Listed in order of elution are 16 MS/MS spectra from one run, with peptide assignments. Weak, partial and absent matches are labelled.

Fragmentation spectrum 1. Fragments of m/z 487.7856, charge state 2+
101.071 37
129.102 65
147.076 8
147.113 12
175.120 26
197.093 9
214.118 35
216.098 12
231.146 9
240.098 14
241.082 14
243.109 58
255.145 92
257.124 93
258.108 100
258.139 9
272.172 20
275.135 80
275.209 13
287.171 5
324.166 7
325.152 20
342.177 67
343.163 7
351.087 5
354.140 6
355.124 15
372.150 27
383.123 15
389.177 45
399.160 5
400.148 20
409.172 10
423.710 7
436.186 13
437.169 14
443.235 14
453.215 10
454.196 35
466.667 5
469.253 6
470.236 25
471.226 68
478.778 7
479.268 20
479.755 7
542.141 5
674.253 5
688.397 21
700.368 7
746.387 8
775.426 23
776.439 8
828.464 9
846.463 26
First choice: KASPASASKK
Est. probability: 70%
Precursor neutral mass: 973.557 Da
Annotated peaks:
- y1-H2O, 129.102
- y1, 147.113
- y2, 275.209
- b3, 287.171
- b8-NH3 2+, 342.177
- precursor-H2O 2+, 478.778
- precursor-NH3 2+, 479.268
- y7, 688.397
- b8, 700.368
- y8, 775.426
- b9, 828.464
- y9, 846.463

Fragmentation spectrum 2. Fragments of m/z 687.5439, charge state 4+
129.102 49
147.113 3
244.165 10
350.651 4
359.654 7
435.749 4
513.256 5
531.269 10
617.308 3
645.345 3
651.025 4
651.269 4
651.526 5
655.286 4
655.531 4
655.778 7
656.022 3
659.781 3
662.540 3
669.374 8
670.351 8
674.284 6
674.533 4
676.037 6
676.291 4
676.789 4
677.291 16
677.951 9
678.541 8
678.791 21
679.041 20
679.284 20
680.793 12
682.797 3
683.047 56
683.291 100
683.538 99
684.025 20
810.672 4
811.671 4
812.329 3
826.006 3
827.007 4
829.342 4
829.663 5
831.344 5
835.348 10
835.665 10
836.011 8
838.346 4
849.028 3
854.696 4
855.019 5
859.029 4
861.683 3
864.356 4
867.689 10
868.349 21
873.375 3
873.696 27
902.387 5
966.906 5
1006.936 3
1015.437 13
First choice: unassigned
Precursor neutral mass: 2746.146 Da

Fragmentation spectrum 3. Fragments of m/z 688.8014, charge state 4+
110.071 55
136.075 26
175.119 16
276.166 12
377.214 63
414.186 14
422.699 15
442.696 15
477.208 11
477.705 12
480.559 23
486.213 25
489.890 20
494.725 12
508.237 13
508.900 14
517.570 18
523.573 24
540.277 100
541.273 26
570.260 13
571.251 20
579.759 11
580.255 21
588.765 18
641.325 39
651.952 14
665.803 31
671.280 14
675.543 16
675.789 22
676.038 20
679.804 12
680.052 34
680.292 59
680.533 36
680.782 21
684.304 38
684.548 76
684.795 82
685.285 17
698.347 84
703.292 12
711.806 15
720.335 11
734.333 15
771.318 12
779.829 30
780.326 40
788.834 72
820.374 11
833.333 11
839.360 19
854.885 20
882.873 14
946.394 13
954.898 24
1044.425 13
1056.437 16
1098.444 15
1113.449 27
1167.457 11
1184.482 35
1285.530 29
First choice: unassigned
Precursor neutral mass: 2751.176 Da

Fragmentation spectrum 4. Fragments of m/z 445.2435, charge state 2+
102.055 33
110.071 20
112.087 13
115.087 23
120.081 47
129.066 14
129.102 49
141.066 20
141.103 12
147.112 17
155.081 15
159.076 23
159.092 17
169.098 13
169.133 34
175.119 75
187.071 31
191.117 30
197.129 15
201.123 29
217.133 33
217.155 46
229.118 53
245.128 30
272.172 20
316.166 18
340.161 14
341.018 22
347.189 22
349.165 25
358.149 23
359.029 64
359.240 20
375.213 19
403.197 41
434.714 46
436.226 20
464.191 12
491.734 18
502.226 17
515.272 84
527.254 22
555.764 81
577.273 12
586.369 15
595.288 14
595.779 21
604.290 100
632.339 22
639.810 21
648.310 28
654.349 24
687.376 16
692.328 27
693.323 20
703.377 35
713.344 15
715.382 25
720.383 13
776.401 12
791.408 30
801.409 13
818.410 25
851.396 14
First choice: no peptide assigned
Precursor neutral mass: 888.472 Da

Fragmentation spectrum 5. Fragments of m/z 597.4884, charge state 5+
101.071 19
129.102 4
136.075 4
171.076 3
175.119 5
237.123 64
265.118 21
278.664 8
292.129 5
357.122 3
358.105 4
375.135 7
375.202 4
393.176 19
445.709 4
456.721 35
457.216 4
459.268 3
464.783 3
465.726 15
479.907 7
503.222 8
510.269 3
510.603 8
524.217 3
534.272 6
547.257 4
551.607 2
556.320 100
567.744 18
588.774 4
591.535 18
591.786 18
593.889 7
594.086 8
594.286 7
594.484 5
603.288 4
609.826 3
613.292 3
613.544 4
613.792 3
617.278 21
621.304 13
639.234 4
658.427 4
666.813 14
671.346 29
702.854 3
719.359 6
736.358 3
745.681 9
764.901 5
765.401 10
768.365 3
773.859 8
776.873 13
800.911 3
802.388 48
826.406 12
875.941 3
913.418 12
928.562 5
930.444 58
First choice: none found
Precursor neutral mass: 2982.406 Da
Seems to contain ions of: TYQMDPGNIR (2+), giving y1 175.119, b2 265.118, b3 393.176, y4 459.268, b4 524.217, y5 556.320, y6 671.346, y7 802.388, y8 930.444

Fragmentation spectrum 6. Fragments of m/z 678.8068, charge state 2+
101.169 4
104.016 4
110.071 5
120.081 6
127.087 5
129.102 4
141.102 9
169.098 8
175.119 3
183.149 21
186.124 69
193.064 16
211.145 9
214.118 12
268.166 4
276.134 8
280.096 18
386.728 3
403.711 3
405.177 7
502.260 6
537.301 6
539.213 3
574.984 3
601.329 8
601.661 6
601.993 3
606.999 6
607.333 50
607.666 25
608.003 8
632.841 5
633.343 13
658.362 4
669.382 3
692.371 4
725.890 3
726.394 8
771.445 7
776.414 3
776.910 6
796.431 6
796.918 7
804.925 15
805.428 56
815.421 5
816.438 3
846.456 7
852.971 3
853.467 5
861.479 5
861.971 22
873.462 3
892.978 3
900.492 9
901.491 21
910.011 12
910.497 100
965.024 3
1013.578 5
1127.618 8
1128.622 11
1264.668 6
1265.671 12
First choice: M(+15.99)CRYYSYLNK
Est. probability: 40%
Precursor neutral mass: 1355.599 Da
Annotated peaks:
- y1-H2O, 129.102
- y4, 537.301
Probable co-eluting peptide: NVPLGTSVHNIEIRPGSGGK (3+), giving b2 214.118, y6 502.260, y7 658.362, y8 771.445, y9 900.492, y10 1013.578, y11 1127.618, y12 1264.668

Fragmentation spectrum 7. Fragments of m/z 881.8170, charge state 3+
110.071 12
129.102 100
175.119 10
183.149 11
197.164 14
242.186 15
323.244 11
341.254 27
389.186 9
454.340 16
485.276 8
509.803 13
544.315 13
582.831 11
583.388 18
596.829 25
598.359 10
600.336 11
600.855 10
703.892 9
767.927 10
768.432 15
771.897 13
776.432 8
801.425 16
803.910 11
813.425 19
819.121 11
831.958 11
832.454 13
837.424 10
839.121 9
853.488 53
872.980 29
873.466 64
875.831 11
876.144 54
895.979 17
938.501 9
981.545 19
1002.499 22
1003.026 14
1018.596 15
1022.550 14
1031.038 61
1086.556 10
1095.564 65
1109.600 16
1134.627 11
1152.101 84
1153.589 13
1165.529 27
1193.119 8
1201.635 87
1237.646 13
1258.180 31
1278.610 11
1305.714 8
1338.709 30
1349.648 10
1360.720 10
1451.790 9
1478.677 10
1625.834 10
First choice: no reliable match
Precursor neutral mass: 2642.429 Da

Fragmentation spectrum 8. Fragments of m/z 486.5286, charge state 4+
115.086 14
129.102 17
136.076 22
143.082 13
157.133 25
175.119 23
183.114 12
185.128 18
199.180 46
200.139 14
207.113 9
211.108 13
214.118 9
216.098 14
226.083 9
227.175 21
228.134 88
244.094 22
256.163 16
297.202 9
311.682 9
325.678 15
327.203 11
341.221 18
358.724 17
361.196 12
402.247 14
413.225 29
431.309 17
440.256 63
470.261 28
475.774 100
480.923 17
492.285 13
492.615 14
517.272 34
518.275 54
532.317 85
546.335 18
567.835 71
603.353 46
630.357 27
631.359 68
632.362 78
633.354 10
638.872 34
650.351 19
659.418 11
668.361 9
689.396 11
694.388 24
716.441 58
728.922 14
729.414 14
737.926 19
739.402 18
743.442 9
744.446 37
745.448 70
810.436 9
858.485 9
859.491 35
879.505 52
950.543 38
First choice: unknown
Precursor neutral mass: 1942.085 Da
Seems to contain ions of: LNILDVQR (2+), giving y1 175.119, b2 228.134, b3 341.221, y3 402.247, y4 517.272, y5 630.357, y6 743.442

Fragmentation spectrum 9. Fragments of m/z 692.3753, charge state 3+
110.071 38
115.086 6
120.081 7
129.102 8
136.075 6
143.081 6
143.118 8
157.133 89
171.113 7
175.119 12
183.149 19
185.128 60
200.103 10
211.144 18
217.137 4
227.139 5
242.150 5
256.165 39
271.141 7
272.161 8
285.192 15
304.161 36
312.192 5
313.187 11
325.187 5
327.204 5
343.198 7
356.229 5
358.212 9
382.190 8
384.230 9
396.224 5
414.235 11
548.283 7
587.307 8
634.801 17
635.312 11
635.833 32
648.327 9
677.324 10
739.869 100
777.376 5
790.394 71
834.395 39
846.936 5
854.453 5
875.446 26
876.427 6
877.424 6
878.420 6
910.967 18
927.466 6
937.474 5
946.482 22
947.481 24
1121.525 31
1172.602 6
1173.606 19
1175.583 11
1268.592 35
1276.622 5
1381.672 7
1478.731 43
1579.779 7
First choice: none found
Precursor neutral mass: 2074.104 Da
Seems to contain ions of: MIHYQPELCQHPLFVHIEFPER (4+), giving y1 175.119, y2 304.161, b3 382.190, y4 548.283, y5 677.324, y7 927.466, y9 1173.606

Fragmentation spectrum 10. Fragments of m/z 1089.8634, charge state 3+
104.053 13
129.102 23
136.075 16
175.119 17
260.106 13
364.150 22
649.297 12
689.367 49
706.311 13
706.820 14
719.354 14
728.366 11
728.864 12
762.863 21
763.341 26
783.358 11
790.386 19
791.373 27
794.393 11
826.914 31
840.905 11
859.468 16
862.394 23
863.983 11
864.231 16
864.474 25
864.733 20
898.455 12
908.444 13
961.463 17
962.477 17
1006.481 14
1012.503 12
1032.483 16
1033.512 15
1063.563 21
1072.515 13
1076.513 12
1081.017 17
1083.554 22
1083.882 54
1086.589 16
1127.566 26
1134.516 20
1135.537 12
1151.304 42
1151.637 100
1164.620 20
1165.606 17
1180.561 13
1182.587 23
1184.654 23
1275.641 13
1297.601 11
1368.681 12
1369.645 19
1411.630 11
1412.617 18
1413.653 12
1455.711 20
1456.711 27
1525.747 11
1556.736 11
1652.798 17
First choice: RAAAEGYASEQYNLGVMYQTGFGLPKDMAK at M+1
Est. probability: 90%
PTMs: none
Matched intensity: 32%
Precursor neutral mass: 3266.568 Da (M+1 peak)
Annotated peaks:
- Imm-M, 104.053
- y1-H2O, 129.102
- Imm-Y, 136.075
- b12 2+, 649.297
- y6, 689.367
- b13 2+, 706.311
- b7, 719.354
- y13 2+, 728.366
- y13 2+ iso1, 728.864
- b14 2+, 762.863
- b8, 790.386
- b15 2+, 791.373
- b16 2+, 840.905
- y8, 859.468
- y10, 1063.563
- b11, 1134.516
- y11, 1164.620
- y12-NH3, 1275.641
- b12, 1297.601
- b13, 1411.630
- y13, 1455.711
- y13 iso1, 1456.711

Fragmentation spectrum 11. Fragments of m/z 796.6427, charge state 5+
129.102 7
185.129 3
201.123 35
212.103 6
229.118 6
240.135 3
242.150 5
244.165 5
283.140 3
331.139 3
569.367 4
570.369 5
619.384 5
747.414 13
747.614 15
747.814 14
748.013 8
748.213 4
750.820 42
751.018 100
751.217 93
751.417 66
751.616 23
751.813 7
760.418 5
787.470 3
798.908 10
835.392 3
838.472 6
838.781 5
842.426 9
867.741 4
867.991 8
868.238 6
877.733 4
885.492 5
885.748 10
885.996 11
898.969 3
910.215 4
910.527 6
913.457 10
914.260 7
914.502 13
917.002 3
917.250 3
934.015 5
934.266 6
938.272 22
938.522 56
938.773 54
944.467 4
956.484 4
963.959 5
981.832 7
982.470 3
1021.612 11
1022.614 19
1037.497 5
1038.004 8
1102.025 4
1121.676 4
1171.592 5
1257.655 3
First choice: no reliable match
Precursor neutral mass: 3978.177 Da

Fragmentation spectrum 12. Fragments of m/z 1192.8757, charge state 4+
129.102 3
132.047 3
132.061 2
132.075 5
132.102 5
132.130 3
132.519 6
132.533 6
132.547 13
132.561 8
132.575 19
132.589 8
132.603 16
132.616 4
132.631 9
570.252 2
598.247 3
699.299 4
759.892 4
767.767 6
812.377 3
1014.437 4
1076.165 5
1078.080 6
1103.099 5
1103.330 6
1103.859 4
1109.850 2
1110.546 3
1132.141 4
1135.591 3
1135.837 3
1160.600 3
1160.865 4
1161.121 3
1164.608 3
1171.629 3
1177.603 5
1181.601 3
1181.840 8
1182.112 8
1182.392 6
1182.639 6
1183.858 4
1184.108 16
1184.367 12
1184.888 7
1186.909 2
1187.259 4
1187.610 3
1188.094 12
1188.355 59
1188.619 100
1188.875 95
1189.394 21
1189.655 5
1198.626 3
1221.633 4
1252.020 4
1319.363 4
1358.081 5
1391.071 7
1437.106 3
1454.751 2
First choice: not identified
Precursor neutral mass: 4767.474 Da

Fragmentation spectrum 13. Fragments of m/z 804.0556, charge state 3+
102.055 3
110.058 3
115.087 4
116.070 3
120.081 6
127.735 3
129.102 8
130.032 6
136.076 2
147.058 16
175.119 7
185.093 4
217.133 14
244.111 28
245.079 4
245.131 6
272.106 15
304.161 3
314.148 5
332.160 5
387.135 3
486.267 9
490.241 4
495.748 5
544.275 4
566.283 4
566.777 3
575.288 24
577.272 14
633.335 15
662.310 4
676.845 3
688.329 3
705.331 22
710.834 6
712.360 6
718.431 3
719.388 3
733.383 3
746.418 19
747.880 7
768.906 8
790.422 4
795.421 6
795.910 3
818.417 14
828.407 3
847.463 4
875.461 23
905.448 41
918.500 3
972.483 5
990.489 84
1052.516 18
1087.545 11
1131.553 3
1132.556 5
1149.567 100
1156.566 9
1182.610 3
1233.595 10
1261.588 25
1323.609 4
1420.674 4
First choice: not identified
Precursor neutral mass: 2409.145 Da

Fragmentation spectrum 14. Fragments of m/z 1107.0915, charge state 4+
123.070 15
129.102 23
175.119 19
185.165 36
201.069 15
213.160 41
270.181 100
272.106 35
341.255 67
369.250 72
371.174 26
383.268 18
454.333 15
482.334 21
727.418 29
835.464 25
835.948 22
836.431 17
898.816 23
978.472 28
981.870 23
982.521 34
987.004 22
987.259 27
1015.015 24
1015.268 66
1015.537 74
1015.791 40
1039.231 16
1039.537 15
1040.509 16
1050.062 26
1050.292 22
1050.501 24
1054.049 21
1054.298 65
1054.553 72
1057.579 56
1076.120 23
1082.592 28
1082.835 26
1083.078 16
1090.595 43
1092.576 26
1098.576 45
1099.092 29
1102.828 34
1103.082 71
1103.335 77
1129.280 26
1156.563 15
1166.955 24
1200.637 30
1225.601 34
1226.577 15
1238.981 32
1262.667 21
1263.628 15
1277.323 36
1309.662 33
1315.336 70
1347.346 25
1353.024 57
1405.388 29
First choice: unidentified
Precursor neutral mass: 4424.337 Da

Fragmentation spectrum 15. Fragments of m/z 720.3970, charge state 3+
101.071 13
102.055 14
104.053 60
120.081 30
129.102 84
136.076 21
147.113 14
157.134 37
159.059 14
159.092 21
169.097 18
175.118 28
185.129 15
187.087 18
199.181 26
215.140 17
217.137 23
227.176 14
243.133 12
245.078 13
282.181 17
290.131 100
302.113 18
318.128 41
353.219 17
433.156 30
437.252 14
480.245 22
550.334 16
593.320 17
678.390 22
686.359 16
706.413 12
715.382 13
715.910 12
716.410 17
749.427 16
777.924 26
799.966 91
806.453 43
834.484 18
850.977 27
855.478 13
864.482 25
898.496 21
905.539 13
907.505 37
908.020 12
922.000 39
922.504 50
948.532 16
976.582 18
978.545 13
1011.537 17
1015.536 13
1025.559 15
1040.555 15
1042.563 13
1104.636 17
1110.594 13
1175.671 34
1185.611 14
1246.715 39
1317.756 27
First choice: unassigned
Precursor neutral mass: 2158.169 Da

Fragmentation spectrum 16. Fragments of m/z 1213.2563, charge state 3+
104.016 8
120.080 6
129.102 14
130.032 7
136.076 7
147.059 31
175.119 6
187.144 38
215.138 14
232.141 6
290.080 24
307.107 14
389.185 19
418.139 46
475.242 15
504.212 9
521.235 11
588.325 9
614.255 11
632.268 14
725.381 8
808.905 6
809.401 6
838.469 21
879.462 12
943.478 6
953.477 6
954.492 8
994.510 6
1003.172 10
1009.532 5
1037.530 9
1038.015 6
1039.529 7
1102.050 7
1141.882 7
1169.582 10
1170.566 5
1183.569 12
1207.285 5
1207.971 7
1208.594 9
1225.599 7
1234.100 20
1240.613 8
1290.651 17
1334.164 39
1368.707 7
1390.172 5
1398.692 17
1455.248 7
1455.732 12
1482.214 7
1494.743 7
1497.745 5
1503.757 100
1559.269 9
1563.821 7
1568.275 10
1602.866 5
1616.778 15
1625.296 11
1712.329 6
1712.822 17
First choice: no reliable match
Precursor neutral mass: 3636.747 Da

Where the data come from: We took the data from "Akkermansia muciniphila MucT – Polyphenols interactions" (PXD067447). The biological material was derived from Akkermansia muciniphila ATCC BAA-835. The digestion used trypsin. Instrument: Orbitrap Exploris 480 (fragmentation by HCD).